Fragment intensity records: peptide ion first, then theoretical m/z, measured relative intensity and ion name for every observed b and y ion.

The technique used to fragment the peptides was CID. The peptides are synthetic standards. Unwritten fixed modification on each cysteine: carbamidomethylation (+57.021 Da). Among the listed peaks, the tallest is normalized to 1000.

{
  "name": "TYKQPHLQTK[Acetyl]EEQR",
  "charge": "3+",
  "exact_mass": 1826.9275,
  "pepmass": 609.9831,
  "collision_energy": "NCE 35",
  "mz": [782.416,654.339,832.416,718.368,763.386,303.178,521.272,537.283,755.383,960.474,561.263,731.368,378.195,432.220,498.767,827.415,1073.559,265.118,434.737,480.741,863.947,393.213,416.712,549.291,634.343,698.865,868.468,281.135,366.188],
  "height": [1000,500,170,130,130,120,110,110,100,100,90,60,50,50,50,50,50,40,40,40,40,30,30,30,30,30,20,10,10],
  "label": ["y12^2","y10^2","y6","y11^2","b12^2","y2","b4","y8^2","b6","y7","y4","y5","b6^2","y3","b8^2","b13^2","y8","b2","b7^2","y7^2","y13^2","b3","y6^2","b9^2","b10^2","b11^2","b7","y4^2","y5^2"]
}

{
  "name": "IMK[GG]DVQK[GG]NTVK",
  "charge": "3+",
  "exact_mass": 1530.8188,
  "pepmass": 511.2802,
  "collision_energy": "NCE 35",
  "mz": [644.354,465.772,709.875,487.270,602.297,703.410,461.272,701.365,693.364,245.132,536.284,416.238,643.830,351.186,352.208,415.215,523.285,246.181,301.652,347.229,593.306,831.468,147.113,244.138,829.424,930.537],
  "height": [1000,520,440,240,230,160,120,120,110,70,50,40,40,30,30,30,30,20,20,20,20,20,10,10,10,10],
  "label": ["y9^2","y7^2","y10^2","b3","b4","y5","y4","b5","b10^2","b2","b7^2","y6^2","b9^2","b5^2","y5^2","b6^2","y8^2","y2","b4^2","y3","b8^2","y6","y1","b3^2","b6","y7"]
}

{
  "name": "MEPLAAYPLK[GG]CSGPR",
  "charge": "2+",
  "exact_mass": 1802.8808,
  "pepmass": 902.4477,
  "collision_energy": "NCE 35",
  "mz": [772.406,1028.531,1191.594,776.365,1262.631,613.301,576.256,1333.668,542.264,667.338,818.394,514.769,596.301,471.227,836.927,1228.639,329.193,358.143,416.225,873.417,931.478,986.502,1543.805,631.819,1475.702],
  "height": [1000,880,370,280,240,140,90,90,50,50,50,40,40,30,30,30,20,20,20,20,20,20,20,10,10],
  "label": ["y13^2","y8","y9","b7","y10","b6","y5","y11","b5","y11^2","y6","y8^2","y9^2","b4","y14^2","b10","y3","b3","y4","b8","y7","b9","y13","y10^2","b12"]
}